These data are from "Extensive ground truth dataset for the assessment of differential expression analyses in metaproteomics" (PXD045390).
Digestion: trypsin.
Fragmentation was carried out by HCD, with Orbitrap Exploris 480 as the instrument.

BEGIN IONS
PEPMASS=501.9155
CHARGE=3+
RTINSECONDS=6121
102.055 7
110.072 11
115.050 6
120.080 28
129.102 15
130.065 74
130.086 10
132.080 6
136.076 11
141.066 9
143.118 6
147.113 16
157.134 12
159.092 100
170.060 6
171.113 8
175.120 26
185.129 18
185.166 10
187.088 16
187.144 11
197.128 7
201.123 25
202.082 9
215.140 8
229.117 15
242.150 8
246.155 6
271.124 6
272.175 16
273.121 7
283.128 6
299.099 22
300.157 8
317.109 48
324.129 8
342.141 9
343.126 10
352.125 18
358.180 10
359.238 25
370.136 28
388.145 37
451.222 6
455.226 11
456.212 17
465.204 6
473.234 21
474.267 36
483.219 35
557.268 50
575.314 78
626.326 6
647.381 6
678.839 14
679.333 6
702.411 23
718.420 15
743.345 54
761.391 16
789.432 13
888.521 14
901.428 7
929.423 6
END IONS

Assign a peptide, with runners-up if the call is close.
GRLDDWWTDIAR (confidence 0.99)

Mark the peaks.
W immonium = 159.09, y5 = 575.31, b6 = 743.35, b5 = 557.27, y4 = 474.27, y1 = 175.12, y3 = 359.24, b7-H2O(2+) = 456.21, y6 = 761.39, internal DIA = 300.16, a7 = 901.43, b7 = 929.42, y2 = 246.16

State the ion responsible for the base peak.
m/z 159.092 corresponds to W immonium, i.e. the immonium ion of tryptophan.